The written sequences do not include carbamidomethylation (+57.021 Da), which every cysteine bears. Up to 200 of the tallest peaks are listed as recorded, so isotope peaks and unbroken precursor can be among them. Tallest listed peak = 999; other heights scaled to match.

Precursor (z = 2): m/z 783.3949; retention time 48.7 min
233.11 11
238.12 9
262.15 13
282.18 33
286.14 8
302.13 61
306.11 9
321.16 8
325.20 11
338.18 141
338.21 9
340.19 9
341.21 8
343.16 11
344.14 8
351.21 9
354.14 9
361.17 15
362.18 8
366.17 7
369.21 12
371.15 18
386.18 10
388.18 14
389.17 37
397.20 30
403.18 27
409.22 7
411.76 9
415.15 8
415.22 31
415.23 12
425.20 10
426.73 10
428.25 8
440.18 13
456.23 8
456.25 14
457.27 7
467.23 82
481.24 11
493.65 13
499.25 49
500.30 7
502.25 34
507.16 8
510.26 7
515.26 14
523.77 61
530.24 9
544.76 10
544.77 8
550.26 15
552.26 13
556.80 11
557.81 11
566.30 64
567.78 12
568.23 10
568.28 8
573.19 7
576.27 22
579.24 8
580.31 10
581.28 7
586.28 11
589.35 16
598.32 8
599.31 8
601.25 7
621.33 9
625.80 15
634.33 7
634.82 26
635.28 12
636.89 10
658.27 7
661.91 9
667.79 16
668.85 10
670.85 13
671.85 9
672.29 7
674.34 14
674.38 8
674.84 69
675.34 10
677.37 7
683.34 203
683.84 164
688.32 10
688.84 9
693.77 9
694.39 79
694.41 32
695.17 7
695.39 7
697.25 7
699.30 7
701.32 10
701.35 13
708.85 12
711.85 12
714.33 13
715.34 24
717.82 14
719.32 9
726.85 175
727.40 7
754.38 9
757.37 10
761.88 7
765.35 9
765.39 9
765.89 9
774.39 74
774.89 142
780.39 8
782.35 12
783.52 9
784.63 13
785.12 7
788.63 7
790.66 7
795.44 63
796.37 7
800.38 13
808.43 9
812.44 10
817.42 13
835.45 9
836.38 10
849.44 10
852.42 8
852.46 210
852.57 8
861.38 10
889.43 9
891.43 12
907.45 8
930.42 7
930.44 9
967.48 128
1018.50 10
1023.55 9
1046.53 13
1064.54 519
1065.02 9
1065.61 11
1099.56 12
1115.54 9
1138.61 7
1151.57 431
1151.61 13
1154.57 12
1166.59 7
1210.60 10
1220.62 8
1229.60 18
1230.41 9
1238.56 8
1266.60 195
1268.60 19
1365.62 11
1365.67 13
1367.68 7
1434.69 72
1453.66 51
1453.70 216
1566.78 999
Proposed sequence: ISVDSPDGTKVEYR
Confidence in the match: 99%
Could also be: none
Mods: none
Chemical formula: C67H108N18O25
Calculated mass: 1564.7733 Da
Explained intensity: 54%
Cleavages seen: 12 of 13
Taxon: Schizosaccharomyces pombe
Precursor neutral mass: 1564.775 Da
Order taken from the database: Y13-R14
Identified fragments: y2 +YR 338.18, y3 +E 467.23, y4 +V 566.30, y5 +K 694.39, y6 +T 795.44, y7 +G 852.46, y7++ 426.73, y8 +D 967.48, y9 +P 1064.54, y10 +S 1151.57, y11 +D 1266.60, y12 +V 1365.67, y12++ 683.34, y13++ +S 726.85, b4 415.22, b5 +S 502.25, b6 +P 599.31, b7 +D 714.33, b11 1099.56, y2-NH3 321.16, y5-NH3 677.37, y7-NH3 835.45, y9-H2O 1046.53, y9-H2O++ 523.77, y10-NH3++ 567.78, y12-H2O++ 674.34, y13-H2O 1434.69, b3-H2O 282.18, b4-H2O 397.20, b12-H2O 1210.60, p-H2O++ 774.39, p-NH3++ 774.89, internal SVD 302.13, internal DSPD 415.15, internal PDGTK 499.25, internal PDGTKV 598.32, y10-NH3++ isotope 568.28, y12++ isotope 683.84, y5 isotope 695.39

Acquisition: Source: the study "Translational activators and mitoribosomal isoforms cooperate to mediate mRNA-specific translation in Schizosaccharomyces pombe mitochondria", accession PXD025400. Taxonomy: Schizosaccharomyces pombe 927. Sample details: material: mitochondria; extract: anti-cMyc immunoprecipitate. The protease here was trypsin. The data come from timsTOF Pro.